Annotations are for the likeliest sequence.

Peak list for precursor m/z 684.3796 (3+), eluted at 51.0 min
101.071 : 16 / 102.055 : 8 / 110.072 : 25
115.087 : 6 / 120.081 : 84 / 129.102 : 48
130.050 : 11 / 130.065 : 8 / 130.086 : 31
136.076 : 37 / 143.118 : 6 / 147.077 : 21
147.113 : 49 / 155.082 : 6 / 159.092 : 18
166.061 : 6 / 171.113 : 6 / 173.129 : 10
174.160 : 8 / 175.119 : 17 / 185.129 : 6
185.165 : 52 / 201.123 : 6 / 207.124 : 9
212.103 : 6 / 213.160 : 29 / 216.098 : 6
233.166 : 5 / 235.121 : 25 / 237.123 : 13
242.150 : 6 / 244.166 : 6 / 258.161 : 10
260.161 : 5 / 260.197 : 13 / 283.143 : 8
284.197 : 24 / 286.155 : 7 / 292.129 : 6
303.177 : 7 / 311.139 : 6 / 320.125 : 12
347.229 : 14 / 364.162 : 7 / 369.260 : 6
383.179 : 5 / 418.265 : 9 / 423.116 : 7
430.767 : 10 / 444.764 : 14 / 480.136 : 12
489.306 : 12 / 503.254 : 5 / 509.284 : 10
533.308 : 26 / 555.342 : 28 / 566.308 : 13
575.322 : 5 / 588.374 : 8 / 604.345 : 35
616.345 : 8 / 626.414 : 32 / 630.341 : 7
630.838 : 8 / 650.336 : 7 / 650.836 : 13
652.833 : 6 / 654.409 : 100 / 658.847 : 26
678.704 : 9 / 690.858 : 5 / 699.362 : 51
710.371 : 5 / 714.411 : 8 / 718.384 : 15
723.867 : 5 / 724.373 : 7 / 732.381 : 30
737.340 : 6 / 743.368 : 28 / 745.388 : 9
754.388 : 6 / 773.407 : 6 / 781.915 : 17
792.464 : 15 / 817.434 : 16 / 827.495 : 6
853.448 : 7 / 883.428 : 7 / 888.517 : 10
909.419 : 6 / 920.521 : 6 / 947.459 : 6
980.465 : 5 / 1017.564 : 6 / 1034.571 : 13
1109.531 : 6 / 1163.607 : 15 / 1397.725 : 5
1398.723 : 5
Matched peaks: 147.113 y1; 260.197 y2; 347.229 y3; 418.265 y4; 489.306 y5; 588.374 y6; 792.464 y8; 920.521 y9; 1034.571 y10; 1163.607 y11; 650.836 y12 2+; 1397.725 y13; 699.362 y13 2+; 369.260 b3; 555.342 b4; 654.409 b5; 888.517 b7; 444.764 b7 2+; 1017.564 b8; 509.284 b8 2+; 566.308 b9 2+; 630.341 b10 2+; 658.847 b11 2+; 732.381 b12 2+; 781.915 b13 2+; 817.434 b14 2+; 129.102 y1-H2O; 130.086 y1-NH3; 201.123 y4-NH3 2+; 650.336 b11-NH3 2+; 723.867 b12-NH3 2+; 773.407 b13-NH3 2+; 626.414 a5; 678.704 precursor-NH3 3+; 143.118 internal VA-CO; 171.113 internal VA; 185.165 internal LV-CO; 207.124 internal PH-CO; 213.160 internal LV; 235.121 internal PH; 242.150 internal VAA; 258.161 internal VW-CO; 286.155 internal VW; 364.162 internal PHE; 101.071 Imm-Q; 102.055 Imm-E; 110.072 Imm-H; 120.081 Imm-F; 159.092 Imm-W; 630.838 b10 2+ isotope; 724.373 b12-NH3 2+ isotope; 1398.723 y13 isotope
Peptide call: RLVWVPHENQGFVAASIK [99%]
PTMs: none
Calculated monoisotopic mass: 2050.1112 Da
Precursor mass error: +2.8 ppm
Explained intensity: 67%
Cleavages seen: 15 of 17
Precursor neutral mass: 2050.117 Da

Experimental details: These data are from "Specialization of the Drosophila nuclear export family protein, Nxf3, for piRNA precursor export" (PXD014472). Sample origin: Drosophila melanogaster. Recorded for this sample: strain: w1118; material: ovary; genotype: wild type (control); time: 3-5 days old; treatment: Nxf3 immunoprecipitation; extract: anti-Nxf3 immunoprecipitate, on-bead trypsin digest. Digested with trypsin. Acquisition: HCD on Q Exactive HF.